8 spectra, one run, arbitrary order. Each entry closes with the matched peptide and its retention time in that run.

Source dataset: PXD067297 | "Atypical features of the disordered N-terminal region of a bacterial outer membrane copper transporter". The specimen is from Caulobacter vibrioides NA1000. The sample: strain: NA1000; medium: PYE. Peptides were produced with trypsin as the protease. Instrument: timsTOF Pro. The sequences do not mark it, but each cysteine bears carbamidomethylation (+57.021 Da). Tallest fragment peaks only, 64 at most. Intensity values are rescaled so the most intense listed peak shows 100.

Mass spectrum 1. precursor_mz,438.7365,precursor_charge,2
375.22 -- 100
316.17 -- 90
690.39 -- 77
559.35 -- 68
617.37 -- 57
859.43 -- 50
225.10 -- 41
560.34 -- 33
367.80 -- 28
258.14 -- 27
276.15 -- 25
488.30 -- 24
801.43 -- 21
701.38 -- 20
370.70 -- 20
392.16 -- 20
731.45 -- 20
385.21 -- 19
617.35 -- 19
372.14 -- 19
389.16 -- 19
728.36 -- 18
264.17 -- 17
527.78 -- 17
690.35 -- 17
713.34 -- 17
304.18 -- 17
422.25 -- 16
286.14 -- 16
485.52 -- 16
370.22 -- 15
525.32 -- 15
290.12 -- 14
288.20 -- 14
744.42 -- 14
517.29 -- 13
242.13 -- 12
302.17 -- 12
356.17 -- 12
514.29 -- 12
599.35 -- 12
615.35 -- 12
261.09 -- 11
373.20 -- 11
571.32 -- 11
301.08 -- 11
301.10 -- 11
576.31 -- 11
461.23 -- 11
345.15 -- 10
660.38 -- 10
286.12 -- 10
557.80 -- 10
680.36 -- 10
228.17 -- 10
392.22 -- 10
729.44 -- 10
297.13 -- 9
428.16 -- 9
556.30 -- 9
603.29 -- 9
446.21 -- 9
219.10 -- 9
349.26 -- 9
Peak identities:
276.15  y2 +EK
375.22  y3 +V
488.30  y4 +L
559.35  y5 +A
690.39  y6 +M
389.16  b3 +WMA
258.14  y2-H2O
316.17  internal MAL
Potential peptides:
#1 WMALVEK, 0.99
Eluted at 32.7 min

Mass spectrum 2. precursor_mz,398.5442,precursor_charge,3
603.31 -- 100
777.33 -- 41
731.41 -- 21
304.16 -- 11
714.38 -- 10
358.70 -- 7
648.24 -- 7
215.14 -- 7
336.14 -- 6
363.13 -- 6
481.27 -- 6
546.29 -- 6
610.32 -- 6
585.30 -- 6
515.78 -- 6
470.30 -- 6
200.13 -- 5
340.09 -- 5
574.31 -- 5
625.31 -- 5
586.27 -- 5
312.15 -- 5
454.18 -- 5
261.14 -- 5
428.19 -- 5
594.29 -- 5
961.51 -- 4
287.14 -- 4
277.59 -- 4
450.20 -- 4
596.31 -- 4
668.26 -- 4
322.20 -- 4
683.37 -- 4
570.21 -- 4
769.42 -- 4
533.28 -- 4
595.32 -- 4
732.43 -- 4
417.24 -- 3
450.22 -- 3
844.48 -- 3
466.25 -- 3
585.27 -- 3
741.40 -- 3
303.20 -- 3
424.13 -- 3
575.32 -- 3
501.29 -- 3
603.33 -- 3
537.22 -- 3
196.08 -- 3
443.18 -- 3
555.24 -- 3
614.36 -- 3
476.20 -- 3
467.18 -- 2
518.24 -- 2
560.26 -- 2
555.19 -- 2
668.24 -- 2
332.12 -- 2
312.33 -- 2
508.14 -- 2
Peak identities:
304.16  y2 +ER
417.24  y3 +I
546.29  y4 +E
603.31  y5 +G
731.41  y6 +K
844.48  y7 +L
515.78  y9 2+ +AD
287.14  y2-NH3
585.30  y5-H2O
714.38  y6-NH3
332.12  b3-H2O
Potential peptides:
#1 YADLKGEIER, 0.99
Eluted at 20.4 min

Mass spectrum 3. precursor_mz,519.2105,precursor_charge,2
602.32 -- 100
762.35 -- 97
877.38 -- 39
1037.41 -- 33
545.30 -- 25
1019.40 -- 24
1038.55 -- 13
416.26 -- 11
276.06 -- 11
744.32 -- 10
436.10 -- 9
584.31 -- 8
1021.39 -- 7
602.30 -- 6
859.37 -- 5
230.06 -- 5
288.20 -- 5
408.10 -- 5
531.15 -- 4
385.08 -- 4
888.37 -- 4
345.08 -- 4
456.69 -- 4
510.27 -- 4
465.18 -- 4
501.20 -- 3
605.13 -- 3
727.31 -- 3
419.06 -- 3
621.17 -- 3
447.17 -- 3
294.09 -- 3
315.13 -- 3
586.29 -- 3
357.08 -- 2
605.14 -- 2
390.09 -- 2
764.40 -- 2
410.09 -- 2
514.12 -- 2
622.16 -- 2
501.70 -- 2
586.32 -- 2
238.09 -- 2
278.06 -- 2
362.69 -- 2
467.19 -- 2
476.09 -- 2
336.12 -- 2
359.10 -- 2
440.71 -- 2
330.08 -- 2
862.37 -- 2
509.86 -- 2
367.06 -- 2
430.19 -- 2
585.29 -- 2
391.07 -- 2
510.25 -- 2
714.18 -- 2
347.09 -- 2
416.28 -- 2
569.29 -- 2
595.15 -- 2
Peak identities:
288.20  y2 +LR
416.26  y3 +Q
545.30  y4 +E
602.32  y5 +G
762.35  y6 +C
877.38  y7 +D
276.06  b2 +CD
436.10  b3 +C
622.16  b5 +GE
584.31  y5-H2O
585.29  y5-NH3
859.37  y7-H2O
430.19  y7-H2O 2+
408.10  a3
1037.41  prec
Potential peptides:
#1 CDCGEQLR, 0.99
Eluted at 11.0 min

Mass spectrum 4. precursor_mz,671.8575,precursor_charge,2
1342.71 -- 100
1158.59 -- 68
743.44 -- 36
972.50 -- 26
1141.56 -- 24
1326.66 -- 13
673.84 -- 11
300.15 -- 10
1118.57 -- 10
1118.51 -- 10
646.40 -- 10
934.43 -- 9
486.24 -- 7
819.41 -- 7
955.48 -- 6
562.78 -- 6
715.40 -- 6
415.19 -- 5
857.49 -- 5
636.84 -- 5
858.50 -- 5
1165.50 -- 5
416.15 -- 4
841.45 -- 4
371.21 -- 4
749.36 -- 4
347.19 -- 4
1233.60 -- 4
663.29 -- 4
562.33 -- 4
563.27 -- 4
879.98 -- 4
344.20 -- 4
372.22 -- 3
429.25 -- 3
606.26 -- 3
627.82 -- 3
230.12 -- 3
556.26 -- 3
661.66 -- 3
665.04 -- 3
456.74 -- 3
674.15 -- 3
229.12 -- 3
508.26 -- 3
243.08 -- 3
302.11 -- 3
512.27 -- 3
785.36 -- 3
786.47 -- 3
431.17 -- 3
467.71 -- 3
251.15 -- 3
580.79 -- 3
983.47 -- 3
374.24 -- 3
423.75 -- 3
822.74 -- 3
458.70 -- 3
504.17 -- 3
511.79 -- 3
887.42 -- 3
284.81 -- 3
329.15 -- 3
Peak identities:
646.40  y5
743.44  y6 +P
372.22  y6 2+
857.49  y7 +N
429.25  y7 2+
972.50  y8 +D
1158.59  y9 +W
371.21  b3 +ALW
486.24  b4 +D
955.48  y8-NH3
1141.56  y9-NH3
1342.71  prec
Potential peptides:
#1 ALWDNPETLKR, 0.99
Eluted at 29.9 min

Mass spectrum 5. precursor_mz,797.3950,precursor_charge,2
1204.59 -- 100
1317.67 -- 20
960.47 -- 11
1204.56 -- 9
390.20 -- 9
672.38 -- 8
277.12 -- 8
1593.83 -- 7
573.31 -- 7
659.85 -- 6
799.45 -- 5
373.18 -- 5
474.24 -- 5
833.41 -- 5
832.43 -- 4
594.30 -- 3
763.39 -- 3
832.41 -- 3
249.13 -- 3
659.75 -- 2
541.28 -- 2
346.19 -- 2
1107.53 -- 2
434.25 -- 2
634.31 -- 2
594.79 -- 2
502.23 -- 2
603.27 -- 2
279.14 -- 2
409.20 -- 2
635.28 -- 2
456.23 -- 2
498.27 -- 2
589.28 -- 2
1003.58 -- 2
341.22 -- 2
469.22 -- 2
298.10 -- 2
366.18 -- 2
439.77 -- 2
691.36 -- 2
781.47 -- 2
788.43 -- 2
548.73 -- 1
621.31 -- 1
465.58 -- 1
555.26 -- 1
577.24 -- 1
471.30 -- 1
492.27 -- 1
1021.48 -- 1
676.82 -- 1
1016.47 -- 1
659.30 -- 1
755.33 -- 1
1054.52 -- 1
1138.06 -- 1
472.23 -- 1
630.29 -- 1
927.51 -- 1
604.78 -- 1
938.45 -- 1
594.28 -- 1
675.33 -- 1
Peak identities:
346.19  y3 +NGR
474.24  y4 +Q
573.31  y5 +V
672.38  y6 +V
832.41  y7 +C
960.47  y8 +Q
1107.53  y9 +F
1204.59  y10 +P
1317.67  y11 +L
277.12  b2 +EF
390.20  b3 +L
1021.48  b8
456.23  y4-H2O
594.28  y10-NH3 2+
249.13  a2
373.18  internal PFQ
Potential peptides:
#1 EFLPFQCVVQNGR, 0.99
Eluted at 44.8 min

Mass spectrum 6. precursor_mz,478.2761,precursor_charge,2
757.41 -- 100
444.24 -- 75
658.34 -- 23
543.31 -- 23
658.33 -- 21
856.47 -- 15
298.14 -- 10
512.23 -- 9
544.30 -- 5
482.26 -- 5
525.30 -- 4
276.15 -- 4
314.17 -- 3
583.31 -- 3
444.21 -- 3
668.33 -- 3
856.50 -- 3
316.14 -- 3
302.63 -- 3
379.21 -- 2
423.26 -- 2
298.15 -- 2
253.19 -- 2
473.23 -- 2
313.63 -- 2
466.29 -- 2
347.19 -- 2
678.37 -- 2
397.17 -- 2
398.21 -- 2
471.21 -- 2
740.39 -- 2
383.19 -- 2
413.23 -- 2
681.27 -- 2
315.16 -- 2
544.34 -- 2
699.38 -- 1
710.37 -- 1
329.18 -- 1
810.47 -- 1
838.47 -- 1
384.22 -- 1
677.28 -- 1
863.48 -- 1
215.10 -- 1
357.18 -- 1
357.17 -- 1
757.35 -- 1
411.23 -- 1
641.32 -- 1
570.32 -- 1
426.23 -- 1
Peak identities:
276.15  y2 +EK
347.19  y3 +A
444.24  y4 +P
543.31  y5 +V
658.34  y6 +D
757.41  y7 +V
379.21  y7 2+
856.47  y8 +V
329.18  y3-H2O
426.23  y4-H2O
525.30  y5-H2O
641.32  y6-NH3
740.39  y7-NH3
838.47  y8-H2O
298.14  internal PAE
314.17  internal VVD
383.19  internal DVPA
Potential peptides:
#1 VVVDVPAEK, 0.99
Eluted at 23.4 min

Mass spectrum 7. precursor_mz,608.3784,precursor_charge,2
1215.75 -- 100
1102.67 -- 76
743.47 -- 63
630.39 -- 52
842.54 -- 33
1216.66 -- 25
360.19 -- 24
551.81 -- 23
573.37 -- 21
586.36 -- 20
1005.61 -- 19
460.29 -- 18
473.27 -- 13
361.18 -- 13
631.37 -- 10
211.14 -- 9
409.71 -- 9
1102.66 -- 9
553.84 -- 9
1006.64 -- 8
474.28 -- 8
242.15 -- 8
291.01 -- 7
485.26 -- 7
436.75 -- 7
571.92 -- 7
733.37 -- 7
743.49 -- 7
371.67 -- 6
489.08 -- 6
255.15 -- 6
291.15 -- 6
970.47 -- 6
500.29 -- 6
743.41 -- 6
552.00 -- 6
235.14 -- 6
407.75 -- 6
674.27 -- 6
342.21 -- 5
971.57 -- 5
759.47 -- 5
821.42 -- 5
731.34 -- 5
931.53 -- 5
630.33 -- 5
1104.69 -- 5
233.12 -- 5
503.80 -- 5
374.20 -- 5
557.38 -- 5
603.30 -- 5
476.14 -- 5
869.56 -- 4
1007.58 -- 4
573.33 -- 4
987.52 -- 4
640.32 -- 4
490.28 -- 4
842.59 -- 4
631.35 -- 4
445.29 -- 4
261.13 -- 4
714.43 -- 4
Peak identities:
460.29  y4
573.37  y5 +L
630.39  y6 +G
743.47  y7 +L
842.54  y8 +V
1005.61  y9 +Y
1102.66  y10 +P
211.14  b2 +IP
374.20  b3 +Y
473.27  b4 +V
586.36  b5 +L
869.56  b8 +GLI
1215.75  prec
360.19  internal PYV
Potential peptides:
#1 IPYVLGLIATR, 0.99
Eluted at 52.4 min

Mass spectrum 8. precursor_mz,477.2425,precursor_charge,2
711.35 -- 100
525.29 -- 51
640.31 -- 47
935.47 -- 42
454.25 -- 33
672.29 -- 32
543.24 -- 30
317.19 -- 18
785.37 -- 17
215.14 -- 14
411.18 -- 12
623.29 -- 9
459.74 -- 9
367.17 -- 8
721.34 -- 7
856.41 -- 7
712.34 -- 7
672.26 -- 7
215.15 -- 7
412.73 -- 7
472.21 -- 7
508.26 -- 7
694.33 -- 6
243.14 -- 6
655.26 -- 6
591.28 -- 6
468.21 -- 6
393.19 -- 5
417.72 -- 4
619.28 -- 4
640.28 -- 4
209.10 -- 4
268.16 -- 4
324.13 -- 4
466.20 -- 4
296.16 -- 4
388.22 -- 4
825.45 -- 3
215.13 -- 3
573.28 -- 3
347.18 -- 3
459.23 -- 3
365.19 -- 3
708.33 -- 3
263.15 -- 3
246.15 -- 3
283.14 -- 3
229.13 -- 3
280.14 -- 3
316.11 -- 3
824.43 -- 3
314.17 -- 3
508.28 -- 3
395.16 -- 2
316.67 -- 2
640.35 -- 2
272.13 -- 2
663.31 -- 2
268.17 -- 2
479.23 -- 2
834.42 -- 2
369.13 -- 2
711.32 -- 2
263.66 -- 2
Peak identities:
246.15  y2 +AR
317.19  y3 +A
454.25  y4 +H
525.29  y5 +A
263.15  y5 2+
640.31  y6 +D
711.35  y7 +A
824.43  y8 +L
412.73  y8 2+
243.14  b2 +EL
314.17  b3 +A
708.33  b7
229.13  y2-NH3
508.26  y5-NH3
623.29  y6-NH3
694.33  y7-NH3
347.18  y7-H2O 2+
296.16  b3-H2O
411.18  b4-H2O
619.28  b6-H2O
215.14  a2
209.10  internal AH
324.13  internal DAH
395.16  internal ADAH
Potential peptides:
#1 ELADAHAAR, 0.99
Eluted at 9.5 min